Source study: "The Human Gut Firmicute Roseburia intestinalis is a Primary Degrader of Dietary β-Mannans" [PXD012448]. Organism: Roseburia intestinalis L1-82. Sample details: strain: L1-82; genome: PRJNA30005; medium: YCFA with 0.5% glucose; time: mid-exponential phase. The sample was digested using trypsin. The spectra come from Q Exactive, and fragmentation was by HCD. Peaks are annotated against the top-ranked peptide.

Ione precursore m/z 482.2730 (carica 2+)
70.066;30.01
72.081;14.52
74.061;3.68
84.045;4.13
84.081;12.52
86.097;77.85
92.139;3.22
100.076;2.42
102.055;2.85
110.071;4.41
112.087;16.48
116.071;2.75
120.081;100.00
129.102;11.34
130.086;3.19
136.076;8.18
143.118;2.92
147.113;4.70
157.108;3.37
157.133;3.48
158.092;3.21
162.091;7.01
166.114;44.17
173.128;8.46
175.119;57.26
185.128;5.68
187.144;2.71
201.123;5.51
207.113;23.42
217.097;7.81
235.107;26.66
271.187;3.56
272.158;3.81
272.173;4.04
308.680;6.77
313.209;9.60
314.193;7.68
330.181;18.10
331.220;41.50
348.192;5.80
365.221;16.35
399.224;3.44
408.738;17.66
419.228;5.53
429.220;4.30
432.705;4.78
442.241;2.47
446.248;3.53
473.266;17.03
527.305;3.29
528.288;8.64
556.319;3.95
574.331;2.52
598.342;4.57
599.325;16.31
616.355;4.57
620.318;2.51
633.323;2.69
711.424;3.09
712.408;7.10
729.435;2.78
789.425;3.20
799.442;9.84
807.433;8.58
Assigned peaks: imm. V = 72.081, imm. L/I = 86.097, imm. R-NH3 = 112.087, imm. F = 120.081, y1-H2O = 157.108, int(LA-CO) = 157.133, y1-NH3 = 158.092, int(SL-CO) = 173.128, y1 = 175.119, int(LA) = 185.128, int(SL) = 201.123, a2 = 207.113, b2-H2O = 217.097, b2 = 235.107, int(SLA) = 272.158, y5 2+ = 308.680, y2-H2O = 313.209, y2-NH3 = 314.193, b3-H2O = 330.181, y2 = 331.220, b3 = 348.192, y6 2+ = 365.221, int(LAVD) = 399.224, y7 2+ = 408.738, b4 = 419.228, y3-NH3 = 429.220, int(AVDR) = 442.241, y3 = 446.248, parent-H2O 2+ = 473.266, y4-H2O = 527.305, y4-NH3 = 528.288, y5-H2O = 598.342, y5-NH3 = 599.325, y5 = 616.355, b6 = 633.323, y6-H2O = 711.424, y6-NH3 = 712.408, y6 = 729.435, b7 = 789.425, y7-NH3 = 799.442
Plausible peptides: {"FSLAVDRR": 0.99}
PTMs: none; Chemical formula: C42H70N14O12; Backbone bonds with an ion: 7 of 7; Source protein: Single-stranded DNA-binding protein (ssb_2, C7G9B0); Species: Roseburia intestinalis; Order not shown by the fragments: none